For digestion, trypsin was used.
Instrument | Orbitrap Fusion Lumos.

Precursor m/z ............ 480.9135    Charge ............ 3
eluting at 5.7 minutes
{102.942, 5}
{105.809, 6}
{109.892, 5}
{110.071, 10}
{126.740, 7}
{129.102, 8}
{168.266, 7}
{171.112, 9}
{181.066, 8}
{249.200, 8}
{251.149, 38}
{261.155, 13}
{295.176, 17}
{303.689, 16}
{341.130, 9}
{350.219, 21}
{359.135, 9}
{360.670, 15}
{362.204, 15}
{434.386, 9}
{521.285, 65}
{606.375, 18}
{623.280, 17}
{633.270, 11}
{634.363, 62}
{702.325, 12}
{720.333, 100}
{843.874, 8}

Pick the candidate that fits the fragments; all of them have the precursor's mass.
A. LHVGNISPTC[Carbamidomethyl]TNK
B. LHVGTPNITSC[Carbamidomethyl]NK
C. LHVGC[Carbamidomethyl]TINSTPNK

LHVGNISPTC[Carbamidomethyl]TNK, candidate A.

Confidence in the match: high, 99%
Fragment ions:
m/z 261.16: y2
m/z 362.20: y3
m/z 623.28: y5
m/z 720.33: y6
m/z 360.67: y6++
m/z 251.15: b2
m/z 350.22: b3
m/z 521.29: b5
m/z 634.36: b6
m/z 129.10: y1-H2O
m/z 702.33: y6-H2O
m/z 606.38: a6
m/z 341.13: internal-PTC[Carbamidomethyl]-H2O
m/z 359.14: internal-PTC[Carbamidomethyl]
m/z 110.07: immonium H